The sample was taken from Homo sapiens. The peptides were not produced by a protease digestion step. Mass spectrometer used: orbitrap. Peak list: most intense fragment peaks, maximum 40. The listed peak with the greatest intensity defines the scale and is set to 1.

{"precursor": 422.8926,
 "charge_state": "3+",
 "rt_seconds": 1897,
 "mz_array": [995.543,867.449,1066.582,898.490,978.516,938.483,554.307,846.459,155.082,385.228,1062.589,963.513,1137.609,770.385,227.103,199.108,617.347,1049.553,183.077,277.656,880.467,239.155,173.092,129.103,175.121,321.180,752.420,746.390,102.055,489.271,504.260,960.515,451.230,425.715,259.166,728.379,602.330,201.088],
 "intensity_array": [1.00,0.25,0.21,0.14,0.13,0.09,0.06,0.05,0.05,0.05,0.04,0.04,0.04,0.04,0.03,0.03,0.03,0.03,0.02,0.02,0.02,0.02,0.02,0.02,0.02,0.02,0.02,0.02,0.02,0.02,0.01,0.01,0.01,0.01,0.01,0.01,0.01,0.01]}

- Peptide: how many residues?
  Length: 10 residues.

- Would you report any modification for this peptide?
  No, nothing to report.

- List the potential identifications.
  #1 EAAPEYFRRK 99%

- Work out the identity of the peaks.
  a1 at 102.06; y1-H2O at 129.10; a2 at 173.09; b2-H2O at 183.08; internal PE-CO at 199.11; b2 at 201.09; internal PE at 227.10; y5^2 at 385.23; y7-H2O^2 at 489.27; y5-NH3 at 752.42; y6 at 898.49; y7-NH3 at 978.52; y7 at 995.54; y8-NH3 at 1049.55; y8 at 1066.58; y9 at 1137.61

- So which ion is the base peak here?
  It is y7 at m/z 995.543: the last 7 residues (PEYFRRK), charge 1+.

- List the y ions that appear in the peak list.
  y5, y6, y7, y8 and y9.